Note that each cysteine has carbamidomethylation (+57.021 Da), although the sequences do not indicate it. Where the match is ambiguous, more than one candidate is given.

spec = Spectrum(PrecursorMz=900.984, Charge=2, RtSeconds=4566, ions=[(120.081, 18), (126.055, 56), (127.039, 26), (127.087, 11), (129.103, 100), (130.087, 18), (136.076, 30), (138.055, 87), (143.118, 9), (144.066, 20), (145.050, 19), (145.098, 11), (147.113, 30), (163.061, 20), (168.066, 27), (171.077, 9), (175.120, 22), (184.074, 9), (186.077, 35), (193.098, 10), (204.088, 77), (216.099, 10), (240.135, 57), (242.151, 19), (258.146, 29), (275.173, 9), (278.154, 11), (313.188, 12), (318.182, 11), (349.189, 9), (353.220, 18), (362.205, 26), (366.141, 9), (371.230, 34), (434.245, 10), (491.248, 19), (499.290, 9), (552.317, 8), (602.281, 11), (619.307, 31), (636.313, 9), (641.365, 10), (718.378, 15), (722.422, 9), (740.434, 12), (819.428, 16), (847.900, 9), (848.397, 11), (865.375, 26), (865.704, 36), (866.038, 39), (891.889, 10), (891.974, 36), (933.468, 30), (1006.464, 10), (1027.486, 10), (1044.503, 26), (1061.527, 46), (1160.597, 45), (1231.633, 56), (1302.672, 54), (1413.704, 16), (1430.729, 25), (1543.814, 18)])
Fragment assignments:
y1 147.113
y2 275.173
y3 362.205
y4 491.248
y5 619.307
y6 718.378
y7 819.428
y8 933.468
y9 1061.527
y10 1160.597
y11 1231.633
y12 1302.672
y13 1430.729
y14 1543.814
b2 258.146
b3 371.230
b4 499.290
b6 641.365
b7 740.434
y1-H2O 129.103
y1-NH3 130.087
y5-NH3 602.281
y9-NH3 1044.503
y13-NH3 1413.704
b2-H2O 240.135
b3-H2O 353.220
b5-H2O 552.317
b7-H2O 722.422
precursor-H2O^2+ 891.974
internal NT 216.099
internal LQ 242.151
internal LQA 313.188
Top hit: EKLQAAVQNTVQESQK (confidence 99%)
Elemental formula: C75H129N23O28; Matched intensity: 55%; Cleavages seen: 14 of 15; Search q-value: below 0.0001; Observed mass: 1799.953 Da

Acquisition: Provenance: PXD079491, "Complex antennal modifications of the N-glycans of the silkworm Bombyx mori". Sampled organism(s): Bombyx mori. Recorded for this sample: extract: HILIC glycopeptide enrichment, trypsin in-solution digest. The proteins underwent trypsin digestion. Fragment spectra were generated by HCD and measured on Q Exactive HF.